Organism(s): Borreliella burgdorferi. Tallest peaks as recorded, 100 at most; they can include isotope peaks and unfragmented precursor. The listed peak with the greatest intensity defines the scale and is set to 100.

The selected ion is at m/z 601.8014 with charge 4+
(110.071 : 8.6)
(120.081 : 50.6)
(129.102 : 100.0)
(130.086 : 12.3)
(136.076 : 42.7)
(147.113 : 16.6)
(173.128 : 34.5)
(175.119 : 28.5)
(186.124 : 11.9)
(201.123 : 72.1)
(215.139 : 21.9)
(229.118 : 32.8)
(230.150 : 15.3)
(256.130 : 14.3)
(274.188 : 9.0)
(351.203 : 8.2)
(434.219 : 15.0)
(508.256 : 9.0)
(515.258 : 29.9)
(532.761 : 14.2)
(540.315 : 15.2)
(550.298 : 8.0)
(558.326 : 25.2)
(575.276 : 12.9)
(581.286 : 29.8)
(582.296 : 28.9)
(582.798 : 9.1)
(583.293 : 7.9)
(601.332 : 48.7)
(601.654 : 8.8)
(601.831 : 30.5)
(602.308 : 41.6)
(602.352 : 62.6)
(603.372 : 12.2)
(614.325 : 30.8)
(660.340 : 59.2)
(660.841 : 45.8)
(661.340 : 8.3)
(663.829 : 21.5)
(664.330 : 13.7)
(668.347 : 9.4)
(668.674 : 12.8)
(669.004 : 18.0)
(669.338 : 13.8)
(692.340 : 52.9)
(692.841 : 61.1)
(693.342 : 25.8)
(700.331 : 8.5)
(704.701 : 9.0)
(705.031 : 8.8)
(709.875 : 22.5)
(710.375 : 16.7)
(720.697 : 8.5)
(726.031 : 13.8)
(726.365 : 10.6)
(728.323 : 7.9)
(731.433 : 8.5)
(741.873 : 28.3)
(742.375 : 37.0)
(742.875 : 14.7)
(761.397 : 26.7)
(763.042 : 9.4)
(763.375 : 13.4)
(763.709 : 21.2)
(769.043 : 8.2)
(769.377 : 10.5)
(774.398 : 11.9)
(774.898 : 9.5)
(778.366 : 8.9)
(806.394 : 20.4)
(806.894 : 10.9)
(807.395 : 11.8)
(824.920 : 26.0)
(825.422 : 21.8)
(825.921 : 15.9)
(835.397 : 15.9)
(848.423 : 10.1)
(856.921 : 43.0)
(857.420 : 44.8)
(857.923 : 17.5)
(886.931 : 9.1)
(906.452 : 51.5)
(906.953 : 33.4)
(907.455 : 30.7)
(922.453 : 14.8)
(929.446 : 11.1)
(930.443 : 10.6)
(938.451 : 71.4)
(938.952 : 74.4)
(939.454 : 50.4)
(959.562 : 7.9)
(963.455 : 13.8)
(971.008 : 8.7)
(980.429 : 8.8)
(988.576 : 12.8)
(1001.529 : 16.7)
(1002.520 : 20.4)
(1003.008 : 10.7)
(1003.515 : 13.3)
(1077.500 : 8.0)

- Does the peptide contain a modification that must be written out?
  Modified: yes (oxidation on M19).

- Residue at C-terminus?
  Arginine (R).

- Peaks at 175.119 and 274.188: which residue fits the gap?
  Difference 99.069, in line with valine (V) (residue mass 99.068).

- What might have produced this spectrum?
  VEATKYTEVGYVGRDVESM[+15.9949]VR (prob. 0.99)

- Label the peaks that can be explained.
  imm Y (136.08); y1 (175.12); a2 (201.12); b2 (229.12); y2 (274.19); y4 (508.26); y9++ (532.76); y11++ (663.83); y11++ M+1 (664.33); y17+++ (668.67); y17+++ M+1 (669.00); y17+++ M+2 (669.34); y13-CH4SO++ (709.88); y13-CH4SO++ M+1 (710.38); y19+++ (726.03); y19+++ M+1 (726.37); y13++ (741.87); y13++ M+1 (742.38); y13++ M+2 (742.88); y20+++ (769.04); y20+++ M+1 (769.38); y14-CH4SO++ (774.40); y14-CH4SO++ M+1 (774.90); y14++ (806.39); y14++ M+1 (806.89); y14++ M+2 (807.40); y15-CH4SO++ (824.92); y15-CH4SO++ M+1 (825.42); y15-CH4SO++ M+2 (825.92); y15++ (856.92); y15++ M+1 (857.42); y15++ M+2 (857.92); y16-CH4SO++ (906.45); y16-CH4SO++ M+1 (906.95); y16-CH4SO++ M+2 (907.46); b8 (922.45); y16-H2O++ (929.45); y16++ (938.45); y16++ M+1 (938.95); y16++ M+2 (939.45)

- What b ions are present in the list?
  b2 and b8.

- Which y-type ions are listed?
  y1, y2, y4, y9, y11, y13, y14, y15, y16, y17, y19 and y20.